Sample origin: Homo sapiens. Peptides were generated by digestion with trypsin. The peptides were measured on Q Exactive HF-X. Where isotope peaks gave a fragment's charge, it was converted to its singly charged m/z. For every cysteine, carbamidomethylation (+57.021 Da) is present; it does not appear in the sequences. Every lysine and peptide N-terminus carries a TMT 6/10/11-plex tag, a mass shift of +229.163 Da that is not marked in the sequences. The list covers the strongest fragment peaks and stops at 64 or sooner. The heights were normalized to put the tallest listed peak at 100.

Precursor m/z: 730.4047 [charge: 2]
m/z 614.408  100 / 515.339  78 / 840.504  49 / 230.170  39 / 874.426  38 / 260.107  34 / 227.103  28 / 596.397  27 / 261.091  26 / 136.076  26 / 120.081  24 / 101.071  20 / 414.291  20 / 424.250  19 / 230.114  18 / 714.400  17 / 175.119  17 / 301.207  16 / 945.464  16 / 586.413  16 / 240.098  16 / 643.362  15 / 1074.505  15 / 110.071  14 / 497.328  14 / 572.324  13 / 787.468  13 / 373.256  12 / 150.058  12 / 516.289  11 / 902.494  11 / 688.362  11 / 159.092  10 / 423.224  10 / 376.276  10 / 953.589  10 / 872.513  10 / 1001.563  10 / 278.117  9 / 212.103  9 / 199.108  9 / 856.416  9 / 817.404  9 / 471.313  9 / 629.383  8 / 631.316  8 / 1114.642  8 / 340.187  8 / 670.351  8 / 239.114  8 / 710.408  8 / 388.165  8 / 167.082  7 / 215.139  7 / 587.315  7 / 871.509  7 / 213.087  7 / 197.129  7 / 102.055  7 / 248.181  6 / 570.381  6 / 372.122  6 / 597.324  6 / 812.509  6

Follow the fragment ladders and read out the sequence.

The precursor ion at m/z 730.4047 carries charge 2+, so its neutral mass is 1458.795 Da.

Stepping through the y ions from the C-terminus, beginning from water plus a proton (19.018):
y1 150.058: +131.040 = M
y2 278.117: +128.059 = Q
y? 945.464: +667.347 = an unassigned stretch
Delta mass, final y ion to intact peptide (MH+): 514.34 = an unassigned stretch

Beginning at a proton (1.007), read the b ions from the N-terminus:
b1 301.207: +300.200 = A with the terminal +229.16
b2 414.291: +113.084 = L/I
b3 515.339: +101.048 = T
b4 614.408: +99.069 = V
b6 840.504: +226.096 = perhaps E + P (order unknown)
b7 953.589: +113.085 = L/I

Across the two ladders, b 953.589 to the complement of y 278.117: 229.10 = perhaps Q + T (order unknown)

Together the steps give ALTV<gap 226.096>L<gap 229.10>QM, with each open stretch written as its mass. Any L could be I.

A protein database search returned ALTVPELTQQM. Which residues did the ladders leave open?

Gap 226.096 -> PE (226.095)
Gap 229.10 -> TQ (229.106)
Its calculated mass is 1458.796 Da, and the precursor gives 1458.795.

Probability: 99%
Annotated peaks: 101.071: imm. Q | 102.055: imm. E | 150.058: y(1)+ | 230.170: tag ion | 260.107: y(2)-H2O+ | 261.091: y(2)-NH3+ | 278.117: y(2)+ | 301.207: b(1)+ | 340.187: PEL internal | 388.165: y(3)-H2O+ | 414.291: b(2)+ | 497.328: b(3)-H2O+ | 515.339: b(3)+ | 586.413: a(4)+ | 596.397: b(4)-H2O+ | 614.408: b(4)+ | 812.509: a(6)+ | 840.504: b(6)+ | 945.464: y(8)+ | 953.589: b(7)+